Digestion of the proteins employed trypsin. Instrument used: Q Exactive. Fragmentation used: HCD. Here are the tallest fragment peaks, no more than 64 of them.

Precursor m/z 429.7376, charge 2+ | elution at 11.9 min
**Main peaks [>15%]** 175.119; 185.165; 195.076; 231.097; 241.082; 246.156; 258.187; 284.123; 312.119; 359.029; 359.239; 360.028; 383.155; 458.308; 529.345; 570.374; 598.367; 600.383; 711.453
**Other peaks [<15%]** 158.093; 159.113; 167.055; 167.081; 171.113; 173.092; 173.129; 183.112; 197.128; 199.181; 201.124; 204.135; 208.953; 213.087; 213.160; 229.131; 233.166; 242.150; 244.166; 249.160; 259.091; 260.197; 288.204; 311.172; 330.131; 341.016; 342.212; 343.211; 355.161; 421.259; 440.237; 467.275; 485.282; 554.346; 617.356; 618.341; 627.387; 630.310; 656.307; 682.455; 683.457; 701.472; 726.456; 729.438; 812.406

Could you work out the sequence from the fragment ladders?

For precursor m/z 429.7376 and charge 2+: neutral mass 857.461 Da.

y series, read from the C-terminus, beginning at water plus a proton (19.018):
y1 175.119: +156.101 = R
y2 246.156: +71.037 = A
y3 359.239: +113.083 = L/I
y4 458.308: +99.069 = V
y5 529.345: +71.037 = A
y6 600.383: +71.038 = A
Gap from the last y ion to MH+: 258.08 = possibly E + E

b ions read from the N-terminal end; the starting point is a proton (1.007):
b2 259.091: +258.084 = possibly E + E
b3 330.131: +71.040 = A

These singly charged ions give only part of the sequence: [258.084 Da]AAVLAR. L stands for leucine or isoleucine, which have the same mass.

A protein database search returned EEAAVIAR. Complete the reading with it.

EE accounts for the 258.084 gap (calc. 258.085).
The whole peptide comes to 857.461 Da, against 857.461 measured.

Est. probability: 99%
Fragment assignments: y1-NH3 (158.09), AV internal (171.11), y1 (175.12), VI-CO internal (185.17), VI internal (213.16), y2-NH3 (229.13), a2 (231.10), b2-H2O (241.08), AAV internal (242.15), y2 (246.16), b2 (259.09), b3-H2O (312.12), b3 (330.13), y3-NH3 (342.21), y3 (359.24), b4-H2O (383.16), y4 (458.31), y5 (529.35), y6 (600.38)